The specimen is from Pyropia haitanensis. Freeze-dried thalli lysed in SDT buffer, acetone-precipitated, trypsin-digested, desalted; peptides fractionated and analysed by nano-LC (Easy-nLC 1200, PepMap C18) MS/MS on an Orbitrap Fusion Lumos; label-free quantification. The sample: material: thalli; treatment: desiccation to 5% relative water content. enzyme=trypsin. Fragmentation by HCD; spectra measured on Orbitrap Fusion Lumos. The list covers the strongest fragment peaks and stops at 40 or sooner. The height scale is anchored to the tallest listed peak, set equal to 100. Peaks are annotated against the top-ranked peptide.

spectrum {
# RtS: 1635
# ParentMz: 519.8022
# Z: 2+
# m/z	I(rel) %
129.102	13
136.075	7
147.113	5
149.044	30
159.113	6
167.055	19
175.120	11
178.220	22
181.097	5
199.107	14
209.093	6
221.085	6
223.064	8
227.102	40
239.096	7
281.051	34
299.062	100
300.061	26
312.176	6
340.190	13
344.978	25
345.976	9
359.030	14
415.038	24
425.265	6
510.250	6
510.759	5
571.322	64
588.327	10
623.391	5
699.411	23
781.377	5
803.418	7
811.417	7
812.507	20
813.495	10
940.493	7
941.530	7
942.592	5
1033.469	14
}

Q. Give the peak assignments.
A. 571.32 = y5, 227.10 = b2, 699.41 = y6, 812.51 = y7, 199.11 = a2, 340.19 = b3, 175.12 = y1, 941.53 = y8, 209.09 = b2-18

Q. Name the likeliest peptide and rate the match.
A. PEIKPTTPR, probability 99%

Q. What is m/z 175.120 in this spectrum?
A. m/z 175.120 is assigned as y1, that is, the last residue (R), charge 1+.